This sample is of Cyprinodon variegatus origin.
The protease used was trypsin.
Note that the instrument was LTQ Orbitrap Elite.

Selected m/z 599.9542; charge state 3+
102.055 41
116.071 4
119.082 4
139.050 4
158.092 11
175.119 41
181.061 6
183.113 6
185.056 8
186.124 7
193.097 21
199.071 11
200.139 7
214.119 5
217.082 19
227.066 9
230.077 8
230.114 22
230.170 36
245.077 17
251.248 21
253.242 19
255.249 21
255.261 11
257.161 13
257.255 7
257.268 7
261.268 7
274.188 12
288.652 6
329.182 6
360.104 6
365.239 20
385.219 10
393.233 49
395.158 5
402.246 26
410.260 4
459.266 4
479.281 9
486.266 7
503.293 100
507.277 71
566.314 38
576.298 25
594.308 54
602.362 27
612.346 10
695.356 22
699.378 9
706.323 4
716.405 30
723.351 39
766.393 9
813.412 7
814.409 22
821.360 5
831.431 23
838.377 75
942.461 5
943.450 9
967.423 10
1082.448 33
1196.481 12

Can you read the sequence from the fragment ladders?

The precursor has m/z 599.9542 and charge 3+, which gives a neutral mass of 1796.841 Da.

Here is the y series, read from the C-terminus and starting from water plus a proton (19.018):
y1 175.119: +156.101 = R
y2 274.188: +99.069 = V
y3 402.246: +128.058 = Q
y4 503.293: +101.047 = T
y5 602.362: +99.069 = V
y6 716.405: +114.043 = N
y7 831.431: +115.026 = D
MH+ minus the last y ion: 966.42 = a stretch of undetermined residues

Start at 1.007 (a proton) and follow the b series from the N-terminus:
b1 393.233: +392.226 = Y with the terminal +229.16
b2 507.277: +114.044 = N
b3 594.308: +87.031 = S
b4 723.351: +129.043 = E
b5 838.377: +115.026 = D
b6 967.423: +129.046 = E
b7 1082.448: +115.025 = D
b8 1196.481: +114.033 = N

This spectrum was matched to (+229.16)-YNSEDEDNVTQVR, which has a computed mass of 1796.838 Da.

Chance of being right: 0.99
Identified fragments: 175.119 -> y_1, 274.188 -> y_2, 402.246 -> y_3, 503.293 -> y_4, 602.362 -> y_5, 716.405 -> y_6, 831.431 -> y_7, 393.233 -> b_1, 507.277 -> b_2, 594.308 -> b_3, 723.351 -> b_4, 838.377 -> b_5, 967.423 -> b_6, 1082.448 -> b_7, 1196.481 -> b_8, 158.092 -> y_1-NH3, 257.161 -> y_2-NH3, 385.219 -> y_3-NH3, 486.266 -> y_4-NH3, 699.378 -> y_6-NH3, 814.409 -> y_7-NH3, 942.461 -> y_8-H2O, 943.450 -> y_8-NH3, 576.298 -> b_3-H2O, 706.323 -> b_4-NH3, 365.239 -> a_1, 479.281 -> a_2, 566.314 -> a_3, 695.356 -> a_4, 186.124 -> internal NV-CO, 199.071 -> internal SE-H2O, 214.119 -> internal NV, 217.082 -> internal SE, 227.066 -> internal ED-H2O, 230.077 -> internal DN, 230.114 -> internal TQ, 245.077 -> internal ED, 329.182 -> internal VTQ, 360.104 -> internal DED, 102.055 -> imm(E), 230.170 -> whole tag